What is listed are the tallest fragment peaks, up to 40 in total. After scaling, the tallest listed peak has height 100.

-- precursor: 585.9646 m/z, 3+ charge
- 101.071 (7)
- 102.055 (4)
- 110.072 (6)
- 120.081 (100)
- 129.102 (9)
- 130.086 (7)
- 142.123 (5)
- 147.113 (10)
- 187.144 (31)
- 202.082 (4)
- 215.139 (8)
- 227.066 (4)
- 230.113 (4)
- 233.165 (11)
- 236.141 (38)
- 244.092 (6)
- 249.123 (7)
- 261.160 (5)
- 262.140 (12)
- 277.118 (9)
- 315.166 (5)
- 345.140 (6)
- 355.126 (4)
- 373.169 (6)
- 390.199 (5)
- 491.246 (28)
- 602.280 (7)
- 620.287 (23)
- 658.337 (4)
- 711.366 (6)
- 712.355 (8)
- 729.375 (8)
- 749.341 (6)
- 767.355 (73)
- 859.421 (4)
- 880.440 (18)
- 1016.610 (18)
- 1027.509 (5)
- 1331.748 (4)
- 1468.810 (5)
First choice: TLNSLEAFIFETQDK - 99%
Mods: none | Formula: C79H122N18O27 | Calculated mass: 1754.8727 Da | Error: -0.4 ppm | Share of listed intensity explained: 84% | Backbone bonds with an ion: 10 of 14 | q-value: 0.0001 | Source protein: Hypoxia up-regulated protein 1 (hyou1, Q7ZUW2) | Location: 720-734 | Observed mass: 1754.872 Da
Marked peaks: 101.07 -> imm. Q; 102.06 -> imm. E; 120.08 -> imm. F; 129.10 -> y1-H2O; 130.09 -> y1-NH3; 147.11 -> y1; 187.14 -> a2; 202.08 -> int(NS); 215.14 -> b2; 230.11 -> int(TQ); 233.17 -> int(FI-CO); 244.09 -> int(QD); 249.12 -> int(FE-CO); 261.16 -> int(FI); 262.14 -> y2; 277.12 -> int(FE); 315.17 -> int(LNS); 345.14 -> int(TQD); 373.17 -> y3-NH3; 390.20 -> y3; 491.25 -> y4; 602.28 -> y5-H2O; 620.29 -> y5; 658.34 -> b6; 711.37 -> b7-H2O; 712.36 -> b7-NH3; 729.38 -> b7; 749.34 -> y6-H2O; 767.36 -> y6; 859.42 -> b8-NH3; 880.44 -> y7; 1027.51 -> y8

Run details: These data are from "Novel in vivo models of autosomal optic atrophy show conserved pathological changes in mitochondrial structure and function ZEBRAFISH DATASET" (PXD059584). Sample: Danio rerio. Conditions of this sample: material: larval heads. Digestion of the proteins employed trypsin. The instrument was Q Exactive. Fragment peaks have been charge-reduced to 1+ wherever their charge could be determined.